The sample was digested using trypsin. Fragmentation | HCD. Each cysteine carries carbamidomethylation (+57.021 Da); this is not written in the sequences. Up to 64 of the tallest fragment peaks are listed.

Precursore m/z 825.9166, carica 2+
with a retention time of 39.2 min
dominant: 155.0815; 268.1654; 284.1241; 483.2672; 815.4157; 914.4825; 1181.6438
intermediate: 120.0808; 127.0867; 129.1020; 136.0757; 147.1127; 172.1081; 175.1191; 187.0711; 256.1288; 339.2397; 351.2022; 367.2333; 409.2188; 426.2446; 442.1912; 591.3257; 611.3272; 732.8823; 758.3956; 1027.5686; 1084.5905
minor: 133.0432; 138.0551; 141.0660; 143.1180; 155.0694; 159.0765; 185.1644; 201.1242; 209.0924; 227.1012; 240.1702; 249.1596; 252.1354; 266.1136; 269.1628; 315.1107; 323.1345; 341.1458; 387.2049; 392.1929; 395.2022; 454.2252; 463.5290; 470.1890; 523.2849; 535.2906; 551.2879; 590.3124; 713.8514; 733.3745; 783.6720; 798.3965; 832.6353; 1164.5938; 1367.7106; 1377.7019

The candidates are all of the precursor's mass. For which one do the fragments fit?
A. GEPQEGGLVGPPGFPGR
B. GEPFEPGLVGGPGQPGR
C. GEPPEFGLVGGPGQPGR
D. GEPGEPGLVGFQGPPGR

Candidate D. The matched b and y ions number 5 for A, 6 for B, 6 for C and 17 for D.

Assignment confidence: secure
Peak identities: {"175.1191": "y1", "426.2446": "y4", "483.2672": "y5", "611.3272": "y6", "758.3956": "y7", "815.4157": "y8", "914.4825": "y9", "1027.5686": "y10", "1084.5905": "y11", "1181.6438": "y12", "591.3257": "y12^2", "1367.7106": "y14", "732.8823": "y15^2", "187.0711": "b2", "284.1241": "b3", "341.1458": "b4", "470.1890": "b5", "409.2188": "y4-17", "798.3965": "y8-17", "266.1136": "b3-18", "323.1345": "b4-18", "159.0765": "a2", "256.1288": "a3", "442.1912": "a5", "127.0867": "internal-PG-28", "155.0815": "internal-PG", "209.0924": "internal-EP-18", "227.1012": "internal-EP", "252.1354": "internal-GPP", "268.1654": "internal-PGL", "367.2333": "internal-PGLV", "120.0808": "immonium F"}